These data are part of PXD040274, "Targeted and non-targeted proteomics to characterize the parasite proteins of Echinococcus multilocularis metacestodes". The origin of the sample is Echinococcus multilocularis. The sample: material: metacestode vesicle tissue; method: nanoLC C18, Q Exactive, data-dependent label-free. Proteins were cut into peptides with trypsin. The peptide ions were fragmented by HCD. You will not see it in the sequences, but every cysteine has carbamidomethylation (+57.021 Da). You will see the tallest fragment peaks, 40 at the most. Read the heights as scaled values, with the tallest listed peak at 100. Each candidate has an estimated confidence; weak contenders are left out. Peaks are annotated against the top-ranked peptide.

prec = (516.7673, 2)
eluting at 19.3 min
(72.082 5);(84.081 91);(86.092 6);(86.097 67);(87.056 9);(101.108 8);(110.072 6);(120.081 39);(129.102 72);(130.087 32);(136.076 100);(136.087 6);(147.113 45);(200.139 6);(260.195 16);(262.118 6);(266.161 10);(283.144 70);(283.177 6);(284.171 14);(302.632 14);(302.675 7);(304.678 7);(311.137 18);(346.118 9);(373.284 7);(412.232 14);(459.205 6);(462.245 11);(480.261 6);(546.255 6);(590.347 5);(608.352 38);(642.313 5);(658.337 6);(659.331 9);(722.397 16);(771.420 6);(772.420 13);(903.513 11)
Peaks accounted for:
y1	147.113
y2	284.171
y4	412.232
y6	608.352
y6²⁺	304.678
y7	722.397
b2	311.137
y1-H2O	129.102
y1-NH3	130.087
y2-H2O	266.161
a2	283.144
internal-FN	262.118
internal-PVGAH	462.245
immonium V	72.082
immonium K-NH3	84.081
immonium N	87.056
immonium K	101.108
immonium H	110.072
immonium F	120.081
immonium Y	136.076
Candidate peptides:
  YFNPVGAHK | 99%
Modified residues: none; Chemical formula: C49H69N13O12; Error: +1.1 ppm; Intensity explained: 74%; Protein match: UDP-glucose 4-epimerase (EmuJ_000984800, A0A068YIL7); Organism: Echinococcus multilocularis; Residues whose order the peaks leave open: Y1-F2, P4-V5, G6-A7